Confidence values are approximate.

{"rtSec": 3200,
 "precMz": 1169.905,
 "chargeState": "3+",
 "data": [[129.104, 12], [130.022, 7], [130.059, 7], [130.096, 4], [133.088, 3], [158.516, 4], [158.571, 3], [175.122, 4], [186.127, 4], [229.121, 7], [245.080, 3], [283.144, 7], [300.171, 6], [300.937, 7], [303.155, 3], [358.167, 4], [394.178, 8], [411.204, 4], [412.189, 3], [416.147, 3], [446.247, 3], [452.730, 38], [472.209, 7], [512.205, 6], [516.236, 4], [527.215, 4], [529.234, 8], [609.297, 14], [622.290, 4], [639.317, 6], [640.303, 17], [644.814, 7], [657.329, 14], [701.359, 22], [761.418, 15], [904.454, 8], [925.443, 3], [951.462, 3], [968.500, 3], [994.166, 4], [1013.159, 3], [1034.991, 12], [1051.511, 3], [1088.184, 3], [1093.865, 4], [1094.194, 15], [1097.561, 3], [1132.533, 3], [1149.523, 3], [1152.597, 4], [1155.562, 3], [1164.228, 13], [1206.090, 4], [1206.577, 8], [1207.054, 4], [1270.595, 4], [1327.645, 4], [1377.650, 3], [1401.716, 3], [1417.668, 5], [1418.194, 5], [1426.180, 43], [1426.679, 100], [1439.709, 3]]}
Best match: LDENGKPTLELNDNAGYFDLAPTDLGENC[Carbamidomethyl]RR (prob. 99%)
Elemental formula: C148H231N43O54S
Calculated mass: 3506.6372 Da
Matched intensity: 72%
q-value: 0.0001
From protein: Glutamine synthetase (glnA, A0A1D2LWE1)
Residues: 139-169
Measured neutral mass: 3506.693 Da
Annotated peaks: 175.122 y1, 303.155 y4 2+, 904.454 y7, 452.730 y7 2+, 609.297 y10 2+, 644.814 y11 2+, 1401.716 y12, 701.359 y12 2+, 1034.991 y18 2+, 1149.523 y20 2+, 1206.090 y21 2+, 1270.595 y22 2+, 1377.650 y24 2+, 1426.180 y25 2+, 1093.865 y29 3+, 229.121 b2, 358.167 b3, 472.209 b4, 529.234 b5, 657.329 b6, 1097.561 b10, 1439.709 b13, 1417.668 y25-NH3 2+, 512.205 b5-NH3, 639.317 b6-H2O, 640.303 b6-NH3, 1164.228 precursor-NH3 3+, 186.127 internal-GK, 245.080 internal-DE, 300.171 internal-NGK, 416.147 internal-DENG, 1094.194 y29 3+ isotope, 1426.679 y25 2+ isotope

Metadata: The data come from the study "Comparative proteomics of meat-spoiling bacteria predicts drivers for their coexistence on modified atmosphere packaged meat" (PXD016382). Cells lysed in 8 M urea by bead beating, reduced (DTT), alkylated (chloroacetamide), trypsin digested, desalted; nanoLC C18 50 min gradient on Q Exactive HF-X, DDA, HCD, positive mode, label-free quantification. The sample: material: bacterial cells; medium: meat simulation medium; time: exponential growth phase. Proteolysis was carried out with trypsin. Mass spectrometer Q Exactive HF-X, fragmentation HCD.